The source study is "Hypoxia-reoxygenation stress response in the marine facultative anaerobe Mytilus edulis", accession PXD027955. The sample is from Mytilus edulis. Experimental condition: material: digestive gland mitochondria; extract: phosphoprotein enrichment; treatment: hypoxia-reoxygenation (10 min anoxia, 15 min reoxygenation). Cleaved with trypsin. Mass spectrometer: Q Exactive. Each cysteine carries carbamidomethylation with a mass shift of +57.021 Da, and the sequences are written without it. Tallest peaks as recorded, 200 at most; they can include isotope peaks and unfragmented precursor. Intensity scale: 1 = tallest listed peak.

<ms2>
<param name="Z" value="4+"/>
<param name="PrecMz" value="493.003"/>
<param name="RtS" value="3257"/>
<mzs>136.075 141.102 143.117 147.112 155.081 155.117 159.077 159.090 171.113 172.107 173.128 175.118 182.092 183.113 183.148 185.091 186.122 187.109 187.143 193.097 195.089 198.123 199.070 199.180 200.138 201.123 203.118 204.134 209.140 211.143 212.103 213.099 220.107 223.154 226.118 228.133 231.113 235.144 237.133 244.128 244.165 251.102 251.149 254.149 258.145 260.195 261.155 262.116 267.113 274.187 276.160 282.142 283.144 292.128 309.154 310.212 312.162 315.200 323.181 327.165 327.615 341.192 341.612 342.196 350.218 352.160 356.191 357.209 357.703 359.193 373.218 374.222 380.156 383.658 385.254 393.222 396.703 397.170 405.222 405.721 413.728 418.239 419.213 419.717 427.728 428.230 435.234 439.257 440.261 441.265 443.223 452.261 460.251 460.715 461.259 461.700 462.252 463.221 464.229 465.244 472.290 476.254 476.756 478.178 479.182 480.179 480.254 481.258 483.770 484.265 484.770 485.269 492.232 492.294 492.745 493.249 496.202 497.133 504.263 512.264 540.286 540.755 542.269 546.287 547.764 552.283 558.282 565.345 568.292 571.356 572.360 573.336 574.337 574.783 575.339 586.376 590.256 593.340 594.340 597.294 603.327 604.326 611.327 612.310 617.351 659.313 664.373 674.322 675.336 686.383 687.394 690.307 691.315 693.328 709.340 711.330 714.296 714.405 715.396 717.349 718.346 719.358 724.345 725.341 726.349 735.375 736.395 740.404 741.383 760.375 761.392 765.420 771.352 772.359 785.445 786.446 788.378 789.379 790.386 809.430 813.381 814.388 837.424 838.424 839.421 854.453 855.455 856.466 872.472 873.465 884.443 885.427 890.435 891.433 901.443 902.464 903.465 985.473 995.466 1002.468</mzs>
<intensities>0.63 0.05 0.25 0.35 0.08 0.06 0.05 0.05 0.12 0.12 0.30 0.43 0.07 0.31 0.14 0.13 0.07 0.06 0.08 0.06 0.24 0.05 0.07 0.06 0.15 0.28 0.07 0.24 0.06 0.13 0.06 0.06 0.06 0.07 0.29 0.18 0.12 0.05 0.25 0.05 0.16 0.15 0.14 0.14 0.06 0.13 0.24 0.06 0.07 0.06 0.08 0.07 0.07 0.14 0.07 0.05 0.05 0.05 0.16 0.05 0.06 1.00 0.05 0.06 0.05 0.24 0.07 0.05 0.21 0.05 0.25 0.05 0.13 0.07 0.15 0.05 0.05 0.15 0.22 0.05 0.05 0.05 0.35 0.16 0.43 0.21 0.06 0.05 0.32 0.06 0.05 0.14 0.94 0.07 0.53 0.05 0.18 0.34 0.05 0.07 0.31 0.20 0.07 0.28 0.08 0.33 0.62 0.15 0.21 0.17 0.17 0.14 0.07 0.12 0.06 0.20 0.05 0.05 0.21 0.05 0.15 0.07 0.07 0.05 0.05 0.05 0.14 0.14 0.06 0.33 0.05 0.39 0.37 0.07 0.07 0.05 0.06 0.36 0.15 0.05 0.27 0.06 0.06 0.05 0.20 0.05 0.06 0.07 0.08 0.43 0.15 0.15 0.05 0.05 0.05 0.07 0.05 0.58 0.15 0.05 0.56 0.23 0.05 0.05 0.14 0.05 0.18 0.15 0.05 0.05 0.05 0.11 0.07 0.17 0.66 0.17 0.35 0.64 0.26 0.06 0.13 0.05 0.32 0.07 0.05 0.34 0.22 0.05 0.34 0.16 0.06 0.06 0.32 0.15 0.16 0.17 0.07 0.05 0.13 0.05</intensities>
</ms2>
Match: KDVHIFNPQTADYVHGK (99%)
Modifications: none | Formula: C89H133N25O26 | Matched intensity: 35% | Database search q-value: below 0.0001 | Neutral mass: 1967.983 Da
Annotation:
| m/z | ion |
|---|---|
| 341.192 | y3 |
| 789.379 | y7 |
| 136.075 | imm Y |
| 480.254 | b4 |
| 718.346 | y6 |
| 427.728 | b7++ |
| 593.340 | b5 |
| 419.213 | b7-NH3++ |
| 147.112 | y1 |
| 854.453 | b7 |
| 890.435 | y8 |
| 440.261 | y4 |
| 837.424 | b7-NH3 |
| 226.118 | b2-H2O |
| 603.327 | y5 |
| 790.386 | y7 isotope |
| 204.134 | y2 |
| 352.160 | internal DVH |
| 855.455 | b7 isotope |
| 428.230 | b7++ isotope |
| 476.254 | b8++ |
| 462.252 | b4-H2O |
| 772.359 | y7-NH3 |
| 323.181 | y3-H2O |
| 419.717 | b7-NH3++ isotope |
| 891.433 | y8 isotope |
| 481.258 | b4 isotope |
| 540.286 | b9++ |
| 740.404 | b6 |
| 594.340 | b5 isotope |
| 565.345 | a5 |
| 558.282 | y10++ |
| 452.261 | a4 |
| 675.336 | b12-NH3++ |
| 465.244 | internal DVHI |
| 309.154 | internal PQT-H2O |
| 476.756 | b8++ isotope |
| 838.424 | b7-NH3 isotope |
| 186.122 | y2-H2O |
| 604.326 | y5 isotope |
| 342.196 | y3 isotope |
| 441.265 | y4 isotope |
| 187.109 | y2-NH3 |
| 327.165 | internal PQT |
| 350.218 | internal VHI |
| 244.128 | b2 |
| 839.421 | b7-NH3 2nd isotope |
| 512.264 | internal HIFN |
| 315.200 | a3 |